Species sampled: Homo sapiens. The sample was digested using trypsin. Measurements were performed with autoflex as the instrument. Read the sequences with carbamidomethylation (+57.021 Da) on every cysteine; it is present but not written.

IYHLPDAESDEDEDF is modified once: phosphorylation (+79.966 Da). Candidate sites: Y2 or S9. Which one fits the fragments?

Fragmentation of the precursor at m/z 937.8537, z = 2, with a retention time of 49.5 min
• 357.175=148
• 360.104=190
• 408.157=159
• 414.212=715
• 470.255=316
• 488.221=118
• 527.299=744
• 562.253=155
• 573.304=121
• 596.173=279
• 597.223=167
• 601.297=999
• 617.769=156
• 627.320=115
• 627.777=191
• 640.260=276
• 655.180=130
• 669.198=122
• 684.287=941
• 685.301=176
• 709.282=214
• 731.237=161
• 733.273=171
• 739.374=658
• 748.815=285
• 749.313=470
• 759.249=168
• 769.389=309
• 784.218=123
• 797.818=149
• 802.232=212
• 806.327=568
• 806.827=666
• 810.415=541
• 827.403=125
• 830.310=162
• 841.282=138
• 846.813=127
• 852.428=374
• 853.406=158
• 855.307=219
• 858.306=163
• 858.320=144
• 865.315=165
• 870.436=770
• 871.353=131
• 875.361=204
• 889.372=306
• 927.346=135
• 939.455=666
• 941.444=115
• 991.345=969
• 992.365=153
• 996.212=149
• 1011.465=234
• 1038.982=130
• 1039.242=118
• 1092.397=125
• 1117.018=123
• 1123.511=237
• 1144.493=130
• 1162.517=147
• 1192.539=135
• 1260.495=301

The modification lies on S9, hence IYHLPDAES[Phospho]DEDEDF. Ion(s) b3 at 414.212, b4 at 527.299 and b8 at 939.455: match for S9, no match for Y2.

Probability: 99%
Fragment matches: 684.287 -> b12-H3PO4^2, 527.299 -> b4, 414.212 -> b3, 806.827 -> b14-H3PO4^2 M+1, 939.455 -> b8, 739.374 -> b6, 806.327 -> b14-H3PO4^2, 810.415 -> b7, 749.313 -> b13-H3PO4^2 M+1, 748.815 -> b13-H3PO4^2, 1123.511 -> b10-H3PO4, 855.307 -> b14^2, 360.104 -> internal DED, 733.273 -> b12^2, 562.253 -> b10-H3PO4^2